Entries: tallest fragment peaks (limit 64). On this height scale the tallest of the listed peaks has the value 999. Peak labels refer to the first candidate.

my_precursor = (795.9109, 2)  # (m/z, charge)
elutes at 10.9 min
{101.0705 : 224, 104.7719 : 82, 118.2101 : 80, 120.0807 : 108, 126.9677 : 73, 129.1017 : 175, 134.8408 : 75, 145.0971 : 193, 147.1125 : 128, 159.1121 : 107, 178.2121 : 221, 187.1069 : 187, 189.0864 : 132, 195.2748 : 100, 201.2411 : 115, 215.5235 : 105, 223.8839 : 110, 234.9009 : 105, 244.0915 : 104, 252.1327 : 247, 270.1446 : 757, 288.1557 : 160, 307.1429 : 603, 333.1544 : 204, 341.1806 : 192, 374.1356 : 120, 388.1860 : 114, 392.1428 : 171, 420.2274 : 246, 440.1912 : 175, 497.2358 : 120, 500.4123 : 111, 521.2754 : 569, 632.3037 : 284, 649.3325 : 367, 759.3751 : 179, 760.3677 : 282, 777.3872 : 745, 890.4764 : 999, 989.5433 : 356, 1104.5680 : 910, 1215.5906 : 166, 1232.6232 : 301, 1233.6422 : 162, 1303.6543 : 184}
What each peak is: 147.1125 is y1 +K; 307.1429 is y2 +C(+57.02); 420.2274 is y3 +L; 521.2754 is y4 +T; 649.3325 is y5 +Q; 777.3872 is y6 +Q; 890.4764 is y7 +I; 989.5433 is y8 +V; 1104.5680 is y9 +D; 1232.6232 is y10 +Q; 1303.6543 is y11 +A; 187.1069 is b2 +VS; 288.1557 is b3 +T; 129.1017 is y1-H2O; 632.3037 is y5-NH3; 759.3751 is y6-H2O; 760.3677 is y6-NH3; 1215.5906 is y10-NH3; 270.1446 is b3-H2O; 341.1806 is b4-H2O; 159.1121 is a2; 189.0864 is internal-ST; 244.0915 is internal-QD; 101.0705 is imm Q
Assignment: VSTAQDVIQQTLC(+57.02)K
Match probability: 99%
Alternatives: none
Mods: carbamidomethylation on C13 | Elemental formula: C66H115N19O24S | Explained intensity: 75% | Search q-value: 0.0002 | Measured neutral mass: 1589.807 Da | Residues whose order the peaks leave open: V1-S2

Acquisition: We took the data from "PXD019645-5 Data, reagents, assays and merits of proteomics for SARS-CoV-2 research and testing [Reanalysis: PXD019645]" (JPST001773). The peptides result from digestion with trypsin. Tandem mass spectra were obtained on Orbitrap Fusion Lumos.